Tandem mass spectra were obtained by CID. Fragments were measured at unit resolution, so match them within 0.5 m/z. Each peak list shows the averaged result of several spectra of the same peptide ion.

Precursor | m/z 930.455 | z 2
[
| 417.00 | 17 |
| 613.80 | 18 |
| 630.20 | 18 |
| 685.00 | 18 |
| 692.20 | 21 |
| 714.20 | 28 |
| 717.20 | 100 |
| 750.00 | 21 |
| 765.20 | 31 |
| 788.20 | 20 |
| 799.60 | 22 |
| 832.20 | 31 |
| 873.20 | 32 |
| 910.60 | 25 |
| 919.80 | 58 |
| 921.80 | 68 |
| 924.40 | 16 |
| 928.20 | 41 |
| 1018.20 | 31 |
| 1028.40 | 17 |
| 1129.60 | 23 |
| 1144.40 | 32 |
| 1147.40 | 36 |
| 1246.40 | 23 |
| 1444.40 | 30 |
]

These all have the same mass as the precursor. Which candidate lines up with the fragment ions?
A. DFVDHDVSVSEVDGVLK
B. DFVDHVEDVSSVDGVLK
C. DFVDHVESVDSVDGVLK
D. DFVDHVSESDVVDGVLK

Which one? C, DFVDHVESVDSVDGVLK.

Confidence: 99%
Peak labels:
mz,ion
717.20,y7
1147.40,y11
873.20,y16++
832.20,y8
1018.20,y10
1444.40,b13
1246.40,y12
799.60,y15++
750.00,y14++
692.20,y13++
630.20,y6
685.00,a6
417.00,y8++
1028.40,b9